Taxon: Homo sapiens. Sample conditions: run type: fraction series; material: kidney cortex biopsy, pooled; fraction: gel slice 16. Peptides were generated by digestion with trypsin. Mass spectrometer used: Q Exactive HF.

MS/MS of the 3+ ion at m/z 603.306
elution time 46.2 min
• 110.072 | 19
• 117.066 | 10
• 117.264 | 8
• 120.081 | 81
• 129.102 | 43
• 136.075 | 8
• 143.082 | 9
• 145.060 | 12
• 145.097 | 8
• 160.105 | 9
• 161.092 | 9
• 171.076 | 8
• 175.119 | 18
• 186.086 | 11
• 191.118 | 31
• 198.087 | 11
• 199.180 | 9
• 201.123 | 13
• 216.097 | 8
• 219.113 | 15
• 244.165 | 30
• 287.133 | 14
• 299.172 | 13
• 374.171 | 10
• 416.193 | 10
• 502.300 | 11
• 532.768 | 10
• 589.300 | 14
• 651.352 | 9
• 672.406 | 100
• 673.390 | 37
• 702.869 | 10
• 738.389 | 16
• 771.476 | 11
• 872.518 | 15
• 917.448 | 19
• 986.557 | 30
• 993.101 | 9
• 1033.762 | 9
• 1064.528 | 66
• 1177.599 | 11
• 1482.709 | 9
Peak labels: 244.165 y(2)+, 673.390 y(5)+, 917.448 y(7)+, 1064.528 y(8)+, 532.768 y(8)++, 1177.599 y(9)+, 589.300 y(9)++, 702.869 y(11)++, 738.389 y(12)++, 145.060 b(2)+, 129.102 y(1)-H2O+, 117.066 a(2)+, 287.133 int. TAN, 299.172 int. ANL, 120.081 F immonium
Rank 1: GSSTANLIFEDC[Carbamidomethyl]RIPK [0.99]
Chemical formula: C77H126N22O26S
Bonds covered: 8 of 15
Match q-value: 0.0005
From protein: Short-chain specific acyl-CoA dehydrogenase, mitochondrial (ACADS, P16219)
Position in protein: 235-250
Species: Homo sapiens
Precursor neutral mass: 1806.896 Da
Residues the ladder does not order: G1-S2, S3-T4, N6-L7, E10-D11, C12-I14, P15-K16